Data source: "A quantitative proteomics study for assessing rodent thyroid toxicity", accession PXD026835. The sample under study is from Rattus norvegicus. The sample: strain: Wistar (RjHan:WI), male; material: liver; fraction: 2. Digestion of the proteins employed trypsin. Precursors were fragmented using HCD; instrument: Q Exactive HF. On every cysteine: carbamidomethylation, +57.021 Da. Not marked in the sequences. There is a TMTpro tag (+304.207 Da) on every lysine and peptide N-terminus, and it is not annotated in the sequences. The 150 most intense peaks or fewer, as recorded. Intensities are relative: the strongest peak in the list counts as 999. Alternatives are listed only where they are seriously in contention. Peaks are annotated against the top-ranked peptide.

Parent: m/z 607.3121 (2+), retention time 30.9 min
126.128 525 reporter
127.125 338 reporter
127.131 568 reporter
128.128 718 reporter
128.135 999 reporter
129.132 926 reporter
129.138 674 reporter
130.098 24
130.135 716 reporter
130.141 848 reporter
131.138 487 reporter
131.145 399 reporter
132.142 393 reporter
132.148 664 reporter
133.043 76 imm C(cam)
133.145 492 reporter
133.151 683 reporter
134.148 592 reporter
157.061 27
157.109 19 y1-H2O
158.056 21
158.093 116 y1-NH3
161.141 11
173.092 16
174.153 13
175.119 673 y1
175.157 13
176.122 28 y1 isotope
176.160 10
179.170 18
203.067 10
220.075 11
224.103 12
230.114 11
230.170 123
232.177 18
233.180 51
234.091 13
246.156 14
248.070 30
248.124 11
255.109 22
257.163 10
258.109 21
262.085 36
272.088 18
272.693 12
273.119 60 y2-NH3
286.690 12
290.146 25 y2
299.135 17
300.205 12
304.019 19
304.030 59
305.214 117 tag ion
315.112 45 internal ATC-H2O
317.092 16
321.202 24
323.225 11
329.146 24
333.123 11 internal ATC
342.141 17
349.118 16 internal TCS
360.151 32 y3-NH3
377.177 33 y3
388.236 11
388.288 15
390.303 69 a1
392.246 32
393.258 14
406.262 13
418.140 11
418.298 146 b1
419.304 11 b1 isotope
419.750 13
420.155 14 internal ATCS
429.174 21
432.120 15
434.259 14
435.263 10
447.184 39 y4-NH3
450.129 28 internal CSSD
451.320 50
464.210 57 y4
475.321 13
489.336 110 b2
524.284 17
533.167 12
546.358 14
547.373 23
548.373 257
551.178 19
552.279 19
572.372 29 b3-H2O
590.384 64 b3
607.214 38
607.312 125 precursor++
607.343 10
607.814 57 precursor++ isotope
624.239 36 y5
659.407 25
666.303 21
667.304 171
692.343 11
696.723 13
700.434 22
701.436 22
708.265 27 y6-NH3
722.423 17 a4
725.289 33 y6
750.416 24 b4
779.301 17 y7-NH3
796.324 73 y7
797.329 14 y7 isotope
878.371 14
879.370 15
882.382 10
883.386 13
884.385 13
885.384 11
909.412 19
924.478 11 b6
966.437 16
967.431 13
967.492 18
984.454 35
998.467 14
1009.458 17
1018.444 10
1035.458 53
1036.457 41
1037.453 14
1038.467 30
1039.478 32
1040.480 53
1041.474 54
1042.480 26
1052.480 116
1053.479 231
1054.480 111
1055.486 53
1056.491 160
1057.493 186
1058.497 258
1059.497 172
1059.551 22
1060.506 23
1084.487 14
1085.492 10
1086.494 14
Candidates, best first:
- LATCSSDR (firm, 99%)
Mods: only the fixed ones
Mass error: +0.3 ppm
Intensity explained: 77%
Backbone bonds with an ion: 7 of 7
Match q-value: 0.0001